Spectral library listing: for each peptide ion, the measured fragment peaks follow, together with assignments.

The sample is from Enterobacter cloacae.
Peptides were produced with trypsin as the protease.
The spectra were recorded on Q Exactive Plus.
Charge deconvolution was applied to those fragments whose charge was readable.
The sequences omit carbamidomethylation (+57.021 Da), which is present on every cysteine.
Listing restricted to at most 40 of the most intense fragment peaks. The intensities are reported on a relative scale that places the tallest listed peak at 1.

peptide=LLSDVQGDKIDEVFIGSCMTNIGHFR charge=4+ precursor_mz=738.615
* (227.176 0.139) [b2]
* (233.165 0.060)
* (302.136 0.039) [internal SDV]
* (322.188 0.078) [y2]
* (415.221 0.033) [internal LSDV]
* (459.248 0.062) [y3]
* (516.269 0.306) [y4]
* (629.354 0.092) [y5]
* (658.307 0.039)
* (743.396 0.169) [y6]
* (757.377 0.077)
* (786.366 0.037)
* (827.415 0.037) [y7-17]
* (844.444 0.334) [y7]
* (886.432 0.033)
* (904.441 0.041)
* (958.455 0.083) [y8-17]
* (975.483 0.247) [y8]
* (1032.504 0.035)
* (1087.493 0.173)
* (1135.515 0.252) [y9]
* (1186.561 0.240)
* (1222.546 0.249) [y10]
* (1261.546 0.064)
* (1262.552 0.088) [y11-17]
* (1279.568 1.000) [y11]
* (1299.645 0.034)
* (1313.662 0.080) [b12]
* (1333.630 0.172)
* (1374.639 0.031) [y12-18]
* (1392.655 0.358) [y12]
* (1446.712 0.089)
* (1539.724 0.212) [y13]
* (1768.854 0.050)
* (1803.828 0.044)
* (1882.875 0.038) [y16]
* (2296.093 0.064) [y20]
* (2407.127 0.049) [y21-17]
* (2523.207 0.032) [y22]
* (2725.277 0.125) [y24]
Conf.: very high, 99%

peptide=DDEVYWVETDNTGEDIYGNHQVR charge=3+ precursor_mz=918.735
* (203.066 0.079) [a2]
* (229.118 0.102) [internal EV]
* (231.062 0.371) [b2]
* (258.161 0.083)
* (317.067 0.085)
* (350.151 0.199) [internal YW]
* (360.104 1.000) [b3]
* (402.246 0.111) [y3]
* (449.221 0.080) [internal VYW]
* (459.172 0.405) [b4]
* (539.306 0.123) [y4]
* (622.237 0.130) [b5]
* (710.372 0.441) [y6]
* (752.357 0.091)
* (808.313 0.079) [b6]
* (873.435 0.511) [y7]
* (896.370 0.107)
* (907.388 0.106) [b7]
* (986.523 0.301) [y8]
* (1058.480 0.123) [y18-17^2]
* (1101.545 0.254) [y9]
* (1110.504 0.198)
* (1223.584 0.298)
* (1230.592 0.104) [y10]
* (1287.608 0.400) [y11]
* (1388.652 0.101) [y12]
* (1393.694 0.130)
* (1502.699 0.122) [y13]
* (1617.733 0.247) [y14]
* (1718.774 0.370) [y15]
* (1829.808 0.342) [y16-18]
* (1836.909 0.438)
* (1847.819 0.786) [y16]
* (1929.870 0.176) [y17-17]
* (1946.884 0.716) [y17]
* (2132.960 0.655) [y18]
* (2255.102 0.139)
* (2279.007 0.080) [y19-17]
* (2296.033 0.531) [y19]
* (2710.313 0.098)
Conf.: very high, 99%

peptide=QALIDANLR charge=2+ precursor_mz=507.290
* (72.082 0.447)
* (74.061 0.074)
* (84.045 0.133) [immonium Q-17]
* (84.082 0.151)
* (86.097 1.000) [immonium L/I]
* (101.072 0.105) [a1]
* (102.056 0.098)
* (104.053 0.149)
* (110.072 0.163)
* (120.081 0.370)
* (127.087 0.069)
* (129.103 0.232)
* (130.087 0.041)
* (136.076 0.180)
* (143.118 0.073)
* (147.113 0.078)
* (155.082 0.043)
* (157.134 0.064)
* (175.119 0.251) [y1]
* (182.093 0.057) [b2-18]
* (197.129 0.053)
* (201.124 0.045)
* (215.139 0.044)
* (226.155 0.042)
* (254.150 0.044)
* (301.060 0.042)
* (402.287 0.038)
* (420.995 0.052)
* (473.286 0.065) [y4]
* (524.285 0.052)
* (588.307 0.198) [y5]
* (619.338 0.051)
* (639.311 0.122)
* (701.393 0.097) [y6]
* (752.398 0.086)
* (814.479 0.090) [y7]
* (939.400 0.116)
* (943.567 0.058)
* (995.568 0.134)
* (1013.543 0.092)
Conf.: very high, 99%